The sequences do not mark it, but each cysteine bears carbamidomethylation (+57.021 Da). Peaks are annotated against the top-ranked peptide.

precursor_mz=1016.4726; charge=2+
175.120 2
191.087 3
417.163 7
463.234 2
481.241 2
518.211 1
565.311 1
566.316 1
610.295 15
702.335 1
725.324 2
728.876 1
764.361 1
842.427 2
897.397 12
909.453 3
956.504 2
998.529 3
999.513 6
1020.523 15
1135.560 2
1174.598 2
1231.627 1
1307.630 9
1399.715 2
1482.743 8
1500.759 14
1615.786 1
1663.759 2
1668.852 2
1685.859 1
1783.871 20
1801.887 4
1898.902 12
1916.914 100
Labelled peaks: y4 (417.16); internal PGGPAT (481.24); y5 (518.21); internal PQKPGG (565.31); b6 (610.30); b7 (725.32); y10 (897.40); b11 (1135.56); y14 (1307.63); b17 (1615.79); y18 (1663.76); b19 (1783.87); b20 (1898.90); y20 (1916.91)
First choice: DPRPSGDGPQKPGGPATPADD
Conf.: 90%
Intensity explained: 71%
Cleavages seen: 9 of 20
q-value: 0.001
Organism: Streptomyces rimosus
Termini: one end was not made by the enzyme

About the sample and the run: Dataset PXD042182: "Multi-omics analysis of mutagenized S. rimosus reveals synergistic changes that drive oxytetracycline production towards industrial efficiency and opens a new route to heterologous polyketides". Organism: Streptomyces rimosus subsp. rimosus. Conditions of this sample: material: cells. The protein sample was treated with trypsin for digestion. The instrument used was Q Exactive HF. Where isotope peaks gave a fragment's charge, it was converted to its singly charged m/z.